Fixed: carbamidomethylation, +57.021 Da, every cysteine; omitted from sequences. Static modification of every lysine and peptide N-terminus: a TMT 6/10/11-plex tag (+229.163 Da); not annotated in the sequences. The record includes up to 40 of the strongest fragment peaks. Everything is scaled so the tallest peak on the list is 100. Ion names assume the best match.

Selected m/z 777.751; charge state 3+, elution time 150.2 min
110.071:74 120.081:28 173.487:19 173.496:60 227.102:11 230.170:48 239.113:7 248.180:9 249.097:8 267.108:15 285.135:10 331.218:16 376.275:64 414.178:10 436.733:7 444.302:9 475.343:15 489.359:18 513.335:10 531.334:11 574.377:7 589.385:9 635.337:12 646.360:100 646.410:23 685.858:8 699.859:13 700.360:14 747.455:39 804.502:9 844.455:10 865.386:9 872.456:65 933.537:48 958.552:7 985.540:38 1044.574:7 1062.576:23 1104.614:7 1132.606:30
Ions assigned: y1 376.275, y2 475.343, y3 589.385, y4 646.410, y5 747.455, y6 933.537, y7 1062.576, b1 331.218, b2 444.302, b3 531.334, b4 646.360, b6 872.456, b7 985.540, b8 1132.606, b9 2+ 635.337, b10 2+ 699.859, y7-H2O 1044.574, a6 844.455, a8 1104.614, internal PE 227.102, internal HE-CO 239.113, internal HE-H2O 249.097, internal HE 267.108, internal FH 285.135, internal FHE 414.178, immonium H 110.071, immonium F 120.081, cleaved tag 230.170, b10 2+ isotope 700.360
Sequence: TLSDPELFHEWTGNVK
Chance of being right: 0.99
Could also be: nothing close
Elemental formula: C101[13C]8H165N23[15N]2O31
Calculated mass: 2330.2312 Da
Bond coverage: 14 of 15
Precursor neutral mass: 2330.231 Da

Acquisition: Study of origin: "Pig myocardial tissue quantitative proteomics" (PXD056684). Species sampled: Sus scrofa domesticus. Digestion was done with trypsin. Setup: Orbitrap Fusion, HCD.